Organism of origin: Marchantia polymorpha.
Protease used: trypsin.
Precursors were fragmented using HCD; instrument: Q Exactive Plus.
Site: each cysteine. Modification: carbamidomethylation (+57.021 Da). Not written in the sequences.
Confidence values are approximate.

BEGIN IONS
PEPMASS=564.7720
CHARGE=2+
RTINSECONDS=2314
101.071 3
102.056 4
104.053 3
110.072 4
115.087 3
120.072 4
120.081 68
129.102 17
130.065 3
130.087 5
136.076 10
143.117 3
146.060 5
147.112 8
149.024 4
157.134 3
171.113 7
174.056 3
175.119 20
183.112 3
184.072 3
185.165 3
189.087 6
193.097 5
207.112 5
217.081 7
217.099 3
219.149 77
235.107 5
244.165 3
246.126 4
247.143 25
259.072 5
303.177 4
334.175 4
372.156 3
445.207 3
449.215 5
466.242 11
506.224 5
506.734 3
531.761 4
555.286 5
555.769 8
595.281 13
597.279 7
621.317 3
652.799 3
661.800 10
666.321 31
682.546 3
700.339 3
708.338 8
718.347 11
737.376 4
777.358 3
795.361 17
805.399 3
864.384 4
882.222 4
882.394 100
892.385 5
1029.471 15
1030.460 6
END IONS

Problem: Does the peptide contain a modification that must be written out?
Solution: No, there is none to report.

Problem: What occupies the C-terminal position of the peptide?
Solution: R = arginine.

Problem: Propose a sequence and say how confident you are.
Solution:
- VFSEAEYQR (99%)

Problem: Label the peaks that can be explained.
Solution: Imm-Q at 101.071 | Imm-E at 102.056 | Imm-F at 120.081 | Imm-Y at 136.076 | y1 at 175.119 | internal SE-28 at 189.087 | internal FS-28 at 207.112 | internal SE at 217.081 | a2 at 219.149 | internal FS at 235.107 | b2 at 247.143 | y2 at 303.177 | b3 at 334.175 | b4-18 at 445.207 | y3-17 at 449.215 | y3 at 466.242 | y8-18^2 at 506.224 | y4 at 595.281 | y5 at 666.321 | y6-18 at 777.358 | y6 at 795.361 | y7-18 at 864.384 | y7 at 882.394 | y8 at 1029.471